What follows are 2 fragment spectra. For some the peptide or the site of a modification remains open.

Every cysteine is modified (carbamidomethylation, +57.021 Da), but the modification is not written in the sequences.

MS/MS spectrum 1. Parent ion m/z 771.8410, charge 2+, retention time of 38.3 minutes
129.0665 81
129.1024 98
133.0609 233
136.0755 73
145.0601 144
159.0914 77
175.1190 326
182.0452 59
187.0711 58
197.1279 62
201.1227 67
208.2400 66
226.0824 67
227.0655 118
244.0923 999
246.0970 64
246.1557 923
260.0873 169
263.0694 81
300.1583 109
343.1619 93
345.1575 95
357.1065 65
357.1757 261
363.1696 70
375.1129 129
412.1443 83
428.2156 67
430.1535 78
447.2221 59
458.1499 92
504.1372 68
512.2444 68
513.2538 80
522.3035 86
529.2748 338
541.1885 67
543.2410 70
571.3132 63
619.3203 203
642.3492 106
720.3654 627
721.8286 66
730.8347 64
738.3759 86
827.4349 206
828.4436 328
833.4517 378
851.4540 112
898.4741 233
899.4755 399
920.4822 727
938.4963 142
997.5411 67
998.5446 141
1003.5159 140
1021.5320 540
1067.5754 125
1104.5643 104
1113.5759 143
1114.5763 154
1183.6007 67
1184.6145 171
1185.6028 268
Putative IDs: no confident match
Observed mass: 1541.667 Da

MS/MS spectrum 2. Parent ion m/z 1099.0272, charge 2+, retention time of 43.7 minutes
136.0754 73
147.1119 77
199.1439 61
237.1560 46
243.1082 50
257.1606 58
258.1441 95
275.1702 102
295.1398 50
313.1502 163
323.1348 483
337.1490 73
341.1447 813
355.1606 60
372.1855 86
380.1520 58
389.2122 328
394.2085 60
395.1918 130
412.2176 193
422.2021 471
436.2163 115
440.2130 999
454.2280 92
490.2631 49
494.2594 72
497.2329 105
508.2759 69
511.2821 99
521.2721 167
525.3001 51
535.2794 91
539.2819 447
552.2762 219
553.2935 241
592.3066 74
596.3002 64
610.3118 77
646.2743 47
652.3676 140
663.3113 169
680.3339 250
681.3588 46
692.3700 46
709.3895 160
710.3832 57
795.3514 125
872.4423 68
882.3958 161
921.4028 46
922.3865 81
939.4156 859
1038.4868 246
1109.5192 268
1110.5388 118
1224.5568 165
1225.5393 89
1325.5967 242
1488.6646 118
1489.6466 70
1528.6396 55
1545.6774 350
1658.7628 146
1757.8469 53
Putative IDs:
#1 D(-18.01)GSVVVLGYTDAVGSDQYNQK (prob. 0.65)
#2 DGS(-18.01)VVVLGYTDAVGSDQYNQK (prob. 0.25)
These differ only in where the modification sits.
Observed mass: 2196.040 Da
Explained peaks, taking the likeliest candidate:
147.1119: y1
275.1702: y2
389.2122: y3
552.2762: y4
680.3339: y5
795.3514: y6
882.3958: y7
939.4156: y8
1038.4868: y9
1109.5192: y10
1224.5568: y11
1325.5967: y12
663.3113: y12(2+)
1488.6646: y13
1545.6774: y14
1658.7628: y15
1757.8469: y16
341.1447: b4
440.2130: b5
539.2819: b6
652.3676: b7
709.3895: b8
872.4423: b9
257.1606: y2-H2O
258.1441: y2-NH3
372.1855: y3-NH3
921.4028: y8-H2O
922.3865: y8-NH3
1528.6396: y14-NH3
323.1348: b4-H2O
422.2021: b5-H2O
521.2721: b6-H2O
313.1502: a4
412.2176: a5
199.1439: VV internal
243.1082: NQ internal
136.0754: Imm-Y

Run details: The enzyme used for digestion was trypsin. Which instrument and fragmentation? Q Exactive and HCD.